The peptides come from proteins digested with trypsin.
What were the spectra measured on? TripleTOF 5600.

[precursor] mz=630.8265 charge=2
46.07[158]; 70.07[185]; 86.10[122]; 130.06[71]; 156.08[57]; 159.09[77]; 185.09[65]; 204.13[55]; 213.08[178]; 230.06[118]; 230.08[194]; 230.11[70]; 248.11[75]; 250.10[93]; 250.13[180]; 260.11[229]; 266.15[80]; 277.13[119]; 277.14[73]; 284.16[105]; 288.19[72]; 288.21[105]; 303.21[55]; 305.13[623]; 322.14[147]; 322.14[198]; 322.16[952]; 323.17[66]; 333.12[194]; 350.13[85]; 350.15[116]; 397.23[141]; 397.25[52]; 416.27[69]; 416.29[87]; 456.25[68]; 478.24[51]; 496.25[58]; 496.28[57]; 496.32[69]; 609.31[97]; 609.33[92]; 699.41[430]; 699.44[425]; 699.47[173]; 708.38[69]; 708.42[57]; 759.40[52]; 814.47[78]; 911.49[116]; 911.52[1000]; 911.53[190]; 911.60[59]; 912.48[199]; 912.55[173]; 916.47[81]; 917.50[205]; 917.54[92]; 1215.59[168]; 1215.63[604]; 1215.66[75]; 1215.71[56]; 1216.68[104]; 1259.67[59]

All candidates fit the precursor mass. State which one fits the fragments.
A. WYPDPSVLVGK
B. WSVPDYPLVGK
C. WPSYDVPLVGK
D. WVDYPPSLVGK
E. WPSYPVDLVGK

A; WYPDPSVLVGK. A count of matched b and y ions gives 7 for A, 3 for B, 3 for C, 3 for D and 4 for E.

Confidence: firm, 99%
Fragment matches: 70.07: immonium P, 86.10: immonium L/I, 159.09: a1, 204.13: y2, 266.15: PSV-18 internal, 284.16: PSV internal, 303.21: y3, 322.16: a2, 350.15: b2, 397.25: PSVL internal, 416.29: y4, 496.32: PSVLV internal, 609.33: PDPSVL internal, 699.44: y7, 814.47: y8, 911.52: y9